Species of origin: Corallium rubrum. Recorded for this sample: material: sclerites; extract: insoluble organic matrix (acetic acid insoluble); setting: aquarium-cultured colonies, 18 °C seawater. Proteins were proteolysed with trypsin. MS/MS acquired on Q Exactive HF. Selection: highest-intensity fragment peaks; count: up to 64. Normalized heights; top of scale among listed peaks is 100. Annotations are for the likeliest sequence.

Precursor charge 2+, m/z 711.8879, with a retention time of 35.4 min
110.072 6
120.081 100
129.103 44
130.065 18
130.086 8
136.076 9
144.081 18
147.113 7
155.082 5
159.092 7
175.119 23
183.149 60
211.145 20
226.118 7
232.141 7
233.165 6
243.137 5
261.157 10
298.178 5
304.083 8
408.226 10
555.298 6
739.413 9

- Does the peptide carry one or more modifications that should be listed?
  No, none to report.

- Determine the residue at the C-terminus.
  It is lysine (K).

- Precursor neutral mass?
  1421.761 Da, which is the difference m/z − 1.00728 multiplied by 2.

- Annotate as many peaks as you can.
  147.113 is y1 +K; 261.157 is y2 +N; 408.226 is y3 +F; 555.298 is y4 +F; 739.413 is y6 +AL; 211.145 is b2 +PL; 298.178 is b3 +S; 129.103 is y1-H2O; 130.086 is y1-NH3; 183.149 is a2; 120.081 is imm(F)

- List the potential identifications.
  PLSSEAVALFFNK
How sure: very strong

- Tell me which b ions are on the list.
  b2 and b3.